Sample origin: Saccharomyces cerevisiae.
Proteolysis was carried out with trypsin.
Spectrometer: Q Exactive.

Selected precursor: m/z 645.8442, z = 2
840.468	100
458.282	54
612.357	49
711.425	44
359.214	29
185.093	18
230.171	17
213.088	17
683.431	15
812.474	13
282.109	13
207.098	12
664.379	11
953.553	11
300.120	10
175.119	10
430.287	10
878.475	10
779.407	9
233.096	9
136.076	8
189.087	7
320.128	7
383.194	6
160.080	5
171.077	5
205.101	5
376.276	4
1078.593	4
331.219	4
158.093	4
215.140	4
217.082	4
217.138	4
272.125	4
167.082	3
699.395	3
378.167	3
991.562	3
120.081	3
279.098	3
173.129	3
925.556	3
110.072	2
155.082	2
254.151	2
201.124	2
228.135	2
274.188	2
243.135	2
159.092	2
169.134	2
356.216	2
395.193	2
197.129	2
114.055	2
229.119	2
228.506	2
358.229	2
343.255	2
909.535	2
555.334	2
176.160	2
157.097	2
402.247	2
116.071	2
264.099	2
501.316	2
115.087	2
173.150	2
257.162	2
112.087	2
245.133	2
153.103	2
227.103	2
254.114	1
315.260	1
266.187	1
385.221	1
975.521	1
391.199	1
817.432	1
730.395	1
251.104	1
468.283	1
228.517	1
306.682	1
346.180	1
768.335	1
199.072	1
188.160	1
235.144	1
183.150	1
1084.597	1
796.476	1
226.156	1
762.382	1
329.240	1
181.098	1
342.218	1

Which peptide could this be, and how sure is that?
[TMT6plex]-EVPGVEIMTS (confidence 99%)

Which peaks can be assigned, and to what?
internal PG (155.082), internal GV (157.097), internal VP-CO (169.134), y2-H2O (189.087), internal VP (197.129), internal VE-CO (201.124), internal MT-CO (205.101), y2 (207.098), internal EI-CO (215.140), internal IM-CO (217.138), internal VE (229.119), cleaved tag (230.171), internal MT (233.096), internal EI (243.135), internal IM (245.133), internal VPG (254.151), y3-H2O (320.128), a1 (331.219), internal IMT (346.180), b1 (359.214), internal PGVE (383.194), a2 (430.287), b2 (458.282), b3 (555.334), b4 (612.357), a5 (683.431), b5 (711.425), a6 (812.474), b6 (840.468), a7 (925.556), b7 (953.553), b8 (1084.597)

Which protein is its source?
Nucleolar GTP-binding protein 1 (NOG1, Q02892), residues 311 to 320.